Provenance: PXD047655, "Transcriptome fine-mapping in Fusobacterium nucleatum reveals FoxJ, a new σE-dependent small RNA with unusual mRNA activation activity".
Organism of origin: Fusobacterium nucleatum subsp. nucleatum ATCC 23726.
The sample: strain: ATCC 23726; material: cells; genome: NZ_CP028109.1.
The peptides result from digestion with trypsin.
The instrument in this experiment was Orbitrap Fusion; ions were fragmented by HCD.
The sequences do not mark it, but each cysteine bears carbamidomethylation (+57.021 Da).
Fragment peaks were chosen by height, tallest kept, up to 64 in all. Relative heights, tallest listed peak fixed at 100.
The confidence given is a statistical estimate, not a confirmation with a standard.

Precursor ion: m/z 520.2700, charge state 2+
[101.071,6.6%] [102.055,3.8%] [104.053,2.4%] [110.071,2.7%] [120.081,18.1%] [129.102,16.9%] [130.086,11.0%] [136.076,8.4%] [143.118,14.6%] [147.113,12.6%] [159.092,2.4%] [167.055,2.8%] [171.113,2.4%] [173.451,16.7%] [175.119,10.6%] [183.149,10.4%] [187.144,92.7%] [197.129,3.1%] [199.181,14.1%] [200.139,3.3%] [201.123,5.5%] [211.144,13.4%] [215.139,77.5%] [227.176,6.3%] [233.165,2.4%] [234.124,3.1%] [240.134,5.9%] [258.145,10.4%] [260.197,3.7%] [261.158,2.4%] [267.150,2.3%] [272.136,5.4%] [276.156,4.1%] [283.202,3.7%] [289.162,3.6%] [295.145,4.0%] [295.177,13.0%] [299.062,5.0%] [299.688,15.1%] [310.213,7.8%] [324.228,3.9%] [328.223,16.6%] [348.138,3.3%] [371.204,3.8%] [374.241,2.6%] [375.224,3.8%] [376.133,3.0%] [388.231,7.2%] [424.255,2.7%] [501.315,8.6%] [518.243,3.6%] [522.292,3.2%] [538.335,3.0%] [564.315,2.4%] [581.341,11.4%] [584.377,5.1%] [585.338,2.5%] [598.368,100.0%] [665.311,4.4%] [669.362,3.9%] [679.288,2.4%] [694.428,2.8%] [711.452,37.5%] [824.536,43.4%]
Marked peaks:
  147.113 y1 +K
  276.156 y2 +E
  375.224 y3 +V
  522.292 y4 +F
  669.362 y5 +F
  171.113 b2 +GI
  240.134 b3 +S(-h2o)
  518.243 b5 +MF
  665.311 b6 +F
  129.102 y1-H2O
  130.086 y1-NH3
  258.145 y2-H2O
  143.118 a2
  102.055 E immonium
  104.053 M immonium
  120.081 F immonium
Sequence: GIS(-h2o)MFFVEK
Probability: 40%
Other contenders: nothing close